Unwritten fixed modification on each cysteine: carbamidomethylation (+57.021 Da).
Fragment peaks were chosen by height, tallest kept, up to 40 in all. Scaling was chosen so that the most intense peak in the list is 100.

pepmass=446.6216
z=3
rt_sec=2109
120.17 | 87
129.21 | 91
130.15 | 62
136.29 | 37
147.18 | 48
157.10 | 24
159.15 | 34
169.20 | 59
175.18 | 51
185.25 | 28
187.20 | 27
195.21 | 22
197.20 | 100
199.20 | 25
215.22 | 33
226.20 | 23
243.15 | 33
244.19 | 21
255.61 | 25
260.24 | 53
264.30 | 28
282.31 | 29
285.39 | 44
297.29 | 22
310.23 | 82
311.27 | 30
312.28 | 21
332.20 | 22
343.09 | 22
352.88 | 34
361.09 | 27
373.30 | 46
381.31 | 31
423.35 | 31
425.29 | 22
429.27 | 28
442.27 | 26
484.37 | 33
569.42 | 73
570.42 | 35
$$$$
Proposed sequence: AKNQITLPVILK [almost certain, 99%]
Mods: none
Calculated mass: 1336.8442 Da
Bonds covered: 5 of 11
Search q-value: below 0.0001
Protein: Hydroxyacylglutathione hydrolase (gloB, P0AC85)
Location: 197-208
Species: Escherichia coli
Measured neutral mass: 1336.843 Da
Annotation: y1 = 147.18 | y2 = 260.24 | y3 = 373.30 | y3^2 = 187.20 | y5 = 569.42 | b4 = 442.27 | y5 iso1 = 570.42

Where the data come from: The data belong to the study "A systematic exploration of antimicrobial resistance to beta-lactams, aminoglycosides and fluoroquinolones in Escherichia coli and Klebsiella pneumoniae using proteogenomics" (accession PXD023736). Taxon: Escherichia coli. Experimental condition: material: cell pellet; medium: Mueller-Hinton II broth; time: overnight culture. Peptides were generated by digestion with trypsin. Instrument and fragmentation method: Orbitrap Fusion Lumos, HCD. The fragment scans are low resolution (about ±0.5 m/z).